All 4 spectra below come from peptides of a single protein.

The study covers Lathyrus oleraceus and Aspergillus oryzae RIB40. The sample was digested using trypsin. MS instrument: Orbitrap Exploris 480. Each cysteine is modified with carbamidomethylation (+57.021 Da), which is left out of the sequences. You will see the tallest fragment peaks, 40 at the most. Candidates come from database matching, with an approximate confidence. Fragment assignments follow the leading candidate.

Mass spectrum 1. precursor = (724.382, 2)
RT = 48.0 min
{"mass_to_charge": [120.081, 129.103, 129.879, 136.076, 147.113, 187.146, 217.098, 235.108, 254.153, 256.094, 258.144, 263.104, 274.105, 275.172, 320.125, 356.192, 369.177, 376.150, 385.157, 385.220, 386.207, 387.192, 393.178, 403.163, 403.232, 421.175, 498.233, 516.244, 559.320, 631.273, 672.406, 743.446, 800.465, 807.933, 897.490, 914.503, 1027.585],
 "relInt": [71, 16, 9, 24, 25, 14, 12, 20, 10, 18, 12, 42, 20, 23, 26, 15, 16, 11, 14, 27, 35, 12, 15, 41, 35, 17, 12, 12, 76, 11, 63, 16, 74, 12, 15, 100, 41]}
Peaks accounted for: 147.113: y1 | 275.172: y2 | 403.232: y3 | 559.320: y5 | 672.406: y6 | 743.446: y7 | 800.465: y8 | 914.503: y9 | 1027.585: y10 | 263.104: b2 | 320.125: b3 | 421.175: b4 | 129.103: y1-H2O | 258.144: y2-NH3 | 385.220: y3-H2O | 386.207: y3-NH3 | 897.490: y9-NH3 | 403.163: b4-H2O | 516.244: b5-H2O | 631.273: b6-NH3 | 235.108: a2 | 393.178: a4 | 256.094: internal DGT-H2O | 274.105: internal DGT | 356.192: internal VQQ | 120.081: Imm-F
ID: FDGTLNGALGVQQK 99%

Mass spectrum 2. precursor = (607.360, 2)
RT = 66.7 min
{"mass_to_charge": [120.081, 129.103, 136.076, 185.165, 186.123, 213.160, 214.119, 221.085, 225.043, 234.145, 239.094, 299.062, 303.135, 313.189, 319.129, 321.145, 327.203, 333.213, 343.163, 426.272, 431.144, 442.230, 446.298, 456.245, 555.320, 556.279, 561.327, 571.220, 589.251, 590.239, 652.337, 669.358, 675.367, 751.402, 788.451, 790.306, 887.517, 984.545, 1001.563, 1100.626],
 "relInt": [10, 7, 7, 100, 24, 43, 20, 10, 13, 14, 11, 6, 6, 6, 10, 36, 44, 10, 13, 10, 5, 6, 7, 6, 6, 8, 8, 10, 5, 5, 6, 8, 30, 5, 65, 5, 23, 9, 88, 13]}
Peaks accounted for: 234.145: y2 | 333.213: y3 | 446.298: y4 | 561.327: y5 | 675.367: y6 | 788.451: y7 | 887.517: y8 | 1001.563: y9 | 1100.626: y10 | 213.160: b2 | 327.203: b3 | 426.272: b4 | 129.103: y1-H2O | 984.545: y9-NH3 | 751.402: b7-NH3 | 185.165: a2 | 186.123: internal VN-CO | 214.119: internal VN | 313.189: internal VNV | 343.163: internal LND | 442.230: internal VLND | 456.245: internal LNDL
ID: IVNVLNDLVSK 99%

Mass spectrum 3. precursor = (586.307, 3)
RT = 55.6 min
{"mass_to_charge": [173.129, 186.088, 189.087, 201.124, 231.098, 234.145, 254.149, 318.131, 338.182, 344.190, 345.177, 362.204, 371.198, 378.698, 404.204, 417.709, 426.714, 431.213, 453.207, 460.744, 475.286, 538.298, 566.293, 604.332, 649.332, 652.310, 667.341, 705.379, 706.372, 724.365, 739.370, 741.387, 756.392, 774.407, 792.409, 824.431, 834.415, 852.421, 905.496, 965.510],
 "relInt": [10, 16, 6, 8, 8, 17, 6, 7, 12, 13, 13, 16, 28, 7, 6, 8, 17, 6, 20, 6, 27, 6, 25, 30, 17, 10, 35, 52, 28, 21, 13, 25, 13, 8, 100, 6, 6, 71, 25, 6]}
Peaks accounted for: 234.145: y2 | 362.204: y3 | 475.286: y4 | 604.332: y5 | 705.379: y6 | 792.409: y7 | 905.496: y8 | 201.124: b2 | 338.182: b3 | 453.207: b4 | 566.293: b5 | 667.341: b6 | 724.365: b7 | 852.421: b8 | 426.714: b8^2+ | 965.510: b9 | 344.190: y3-H2O | 345.177: y3-NH3 | 774.407: y7-H2O | 649.332: b6-H2O | 834.415: b8-H2O | 417.709: b8-H2O^2+ | 173.129: a2 | 538.298: a5 | 824.431: a8 | 186.088: internal GQ | 189.087: internal ST | 231.098: internal TE | 318.131: internal STE | 431.213: internal LSTE
ID: SLHDLTGQLSTELQSK 99%

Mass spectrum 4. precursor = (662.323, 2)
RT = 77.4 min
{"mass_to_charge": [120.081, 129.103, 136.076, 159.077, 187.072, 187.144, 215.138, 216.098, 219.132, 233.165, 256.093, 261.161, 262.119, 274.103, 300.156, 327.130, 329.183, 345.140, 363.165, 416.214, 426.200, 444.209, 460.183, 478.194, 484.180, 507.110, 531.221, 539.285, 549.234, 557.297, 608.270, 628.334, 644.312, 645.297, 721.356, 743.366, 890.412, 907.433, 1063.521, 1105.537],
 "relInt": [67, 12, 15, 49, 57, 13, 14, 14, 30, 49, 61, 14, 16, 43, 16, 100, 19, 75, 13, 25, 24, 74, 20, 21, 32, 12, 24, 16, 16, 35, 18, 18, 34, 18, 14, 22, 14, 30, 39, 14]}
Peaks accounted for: 219.132: y2 | 187.072: b2 | 274.103: b3 | 345.140: b4 | 444.209: b5 | 557.297: b6 | 628.334: b7 | 743.366: b8 | 890.412: b9 | 1105.537: b11 | 416.214: y4-H2O | 256.093: b3-H2O | 327.130: b4-H2O | 426.200: b5-H2O | 539.285: b6-H2O | 159.077: a2 | 187.144: internal TL-CO | 215.138: internal TL | 216.098: internal NT | 262.119: internal FN | 300.156: internal LAD | 329.183: internal NTL | 363.165: internal FNT | 478.194: internal DFNT | 120.081: Imm-F
ID: DASAVLADFNTLS 99%

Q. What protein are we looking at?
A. Cell wall mannoprotein 1 (AO090023000804, Q2UGK8, Aspergillus oryzae).

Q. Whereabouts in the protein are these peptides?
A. DASAVLADFNTLS (77-89), FDGTLNGALGVQQK (102-115), IVNVLNDLVSK (155-165), SLHDLTGQLSTELQSK (184-199).

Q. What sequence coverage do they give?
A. 54 of 227 residues covered (24%).